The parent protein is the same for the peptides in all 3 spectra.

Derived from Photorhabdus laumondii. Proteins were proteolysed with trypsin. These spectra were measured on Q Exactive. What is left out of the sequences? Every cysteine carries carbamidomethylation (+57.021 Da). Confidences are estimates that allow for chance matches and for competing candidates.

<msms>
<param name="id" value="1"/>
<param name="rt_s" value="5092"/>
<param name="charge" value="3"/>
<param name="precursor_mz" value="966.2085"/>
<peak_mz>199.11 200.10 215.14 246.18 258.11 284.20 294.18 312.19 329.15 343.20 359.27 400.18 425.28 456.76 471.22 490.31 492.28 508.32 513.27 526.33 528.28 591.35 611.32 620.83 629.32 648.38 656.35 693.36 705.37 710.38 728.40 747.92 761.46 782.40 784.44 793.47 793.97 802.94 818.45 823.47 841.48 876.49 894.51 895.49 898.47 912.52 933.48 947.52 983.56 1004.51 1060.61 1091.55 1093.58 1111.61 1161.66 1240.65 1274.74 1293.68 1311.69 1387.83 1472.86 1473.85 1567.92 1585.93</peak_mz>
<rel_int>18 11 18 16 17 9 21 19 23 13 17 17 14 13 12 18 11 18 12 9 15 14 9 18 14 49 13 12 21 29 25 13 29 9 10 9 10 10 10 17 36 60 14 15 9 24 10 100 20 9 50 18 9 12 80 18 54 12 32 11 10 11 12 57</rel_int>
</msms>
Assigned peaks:
mz,ion
199.11,int(PT)
200.10,int(AQ)
215.14,b2
246.18,y2
258.11,int(QE)
284.20,int(VIA)
294.18,int(PTI-H2O)
312.19,int(PTI)
329.15,int(AQE)
343.20,b3
359.27,y3
400.18,int(AAQE)
425.28,int(PTIL)
490.31,y4
526.33,int(PTILT)
528.28,b5
591.35,y5
611.32,b6-H2O
629.32,b6
648.38,y6
710.38,b7-H2O
728.40,b7
761.46,y7
793.47,y15++
793.97,y15++ isotope
823.47,b8-H2O
841.48,b8
876.49,y8
894.51,b9-H2O
895.49,b9-NH3
912.52,b9
947.52,y9
983.56,b10
1060.61,y10
1111.61,b11
1161.66,y11
1240.65,b12
1274.74,y12
1293.68,b13-H2O
1311.69,b13
1387.83,y13
1567.92,y15-H2O
1585.93,y15
ID: TLQGQTVIAAQEAPTILTLADLGTMLVK
Chance of being right: 99%
Runners-up: none in contention

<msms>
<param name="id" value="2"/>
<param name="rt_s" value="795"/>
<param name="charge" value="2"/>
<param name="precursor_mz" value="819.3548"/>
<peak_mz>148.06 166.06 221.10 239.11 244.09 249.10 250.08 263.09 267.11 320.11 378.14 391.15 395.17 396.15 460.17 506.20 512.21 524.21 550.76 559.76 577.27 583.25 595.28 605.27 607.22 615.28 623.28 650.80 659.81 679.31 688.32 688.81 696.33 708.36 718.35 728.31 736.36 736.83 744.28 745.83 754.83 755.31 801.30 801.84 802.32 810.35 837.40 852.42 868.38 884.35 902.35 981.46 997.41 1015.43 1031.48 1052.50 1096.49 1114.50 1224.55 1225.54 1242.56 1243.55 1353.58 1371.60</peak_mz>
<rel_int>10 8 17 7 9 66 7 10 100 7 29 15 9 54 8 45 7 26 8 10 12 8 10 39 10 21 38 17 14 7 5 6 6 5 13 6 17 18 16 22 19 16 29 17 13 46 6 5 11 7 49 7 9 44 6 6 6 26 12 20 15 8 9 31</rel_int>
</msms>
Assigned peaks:
mz,ion
148.06,y1
239.11,a2
244.09,int(AGD)
249.10,b2-H2O
263.09,y2
267.11,b2
320.11,y3
378.14,b3-H2O
391.15,y4
395.17,int(HEQ)
396.15,b3
506.20,b4-H2O
524.21,b4
550.76,b10-H2O++
559.76,b10++
595.28,a5
605.27,b5-H2O
607.22,y6
615.28,b11-H2O++
623.28,b5
650.80,b12-H2O++
659.81,b12++
679.31,b13-H2O++
688.32,b13++
688.81,b13++ isotope
708.36,a6
718.35,b6-H2O
736.36,b6
736.83,b14-H2O++
744.28,y7
745.83,b14++
754.83,y14++
801.30,y8
810.35,precursor-H2O++
837.40,b7
884.35,y9-H2O
902.35,y9
997.41,y10-H2O
1015.43,y10
1031.48,b9
1096.49,y11-H2O
1114.50,y11
1224.55,y12-H2O
1225.54,y12-NH3
1242.56,y12
1243.55,y12 isotope
1371.60,y13
ID: EHEQVITGHSEAGDE
Chance of being right: 99%
Runners-up: none in contention

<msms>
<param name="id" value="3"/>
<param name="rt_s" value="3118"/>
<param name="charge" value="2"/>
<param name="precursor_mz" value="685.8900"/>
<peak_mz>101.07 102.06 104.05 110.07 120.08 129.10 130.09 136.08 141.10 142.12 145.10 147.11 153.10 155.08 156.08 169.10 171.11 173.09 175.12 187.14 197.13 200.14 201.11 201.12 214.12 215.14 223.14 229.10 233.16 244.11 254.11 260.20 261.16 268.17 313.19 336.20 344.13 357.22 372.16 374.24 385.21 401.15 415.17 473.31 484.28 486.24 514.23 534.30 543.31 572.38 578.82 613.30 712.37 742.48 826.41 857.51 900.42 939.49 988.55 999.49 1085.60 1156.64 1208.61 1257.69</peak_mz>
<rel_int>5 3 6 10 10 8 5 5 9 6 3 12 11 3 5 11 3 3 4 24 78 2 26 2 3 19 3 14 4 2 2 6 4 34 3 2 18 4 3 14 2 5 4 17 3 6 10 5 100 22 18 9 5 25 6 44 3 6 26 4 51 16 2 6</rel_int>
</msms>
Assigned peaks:
mz,ion
104.05,M immonium
129.10,y1-H2O
130.09,y1-NH3
141.10,int(AP-CO)
145.10,int(TA-CO)
147.11,y1
155.08,int(TA-H2O)
169.10,int(AP)
171.11,int(GI)
173.09,int(TA)
187.14,a2
197.13,b2-H2O
201.11,int(PM-CO)
214.12,int(VN)
215.14,b2
229.10,int(PM)
260.20,y2
268.17,b3-H2O
313.19,int(VVN)
344.13,int(PMD)
357.22,y3-NH3
374.24,y3
385.21,int(DGIV)
401.15,int(PMDG)
415.17,int(APMD)
473.31,y4
514.23,int(PMDGI)
534.30,y10-H2O++
543.31,y10++
572.38,y5
578.82,y11++
613.30,int(PMDGIV)
742.48,y7
857.51,y8
988.55,y9
1085.60,y10
1156.64,y11
1257.69,y12
ID: ITAPMDGIVVNIK
Chance of being right: 99%
Runners-up: none in contention

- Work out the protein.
  Macrolide transporter subunit MacA (macA, A0A6L9JID5).

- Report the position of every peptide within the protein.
  ITAPMDGIVVNIK (186-198), TLQGQTVIAAQEAPTILTLADLGTMLVK (199-226), EHEQVITGHSEAGDE (356-370).

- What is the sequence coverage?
  Of 370 residues, they cover 56 (15%).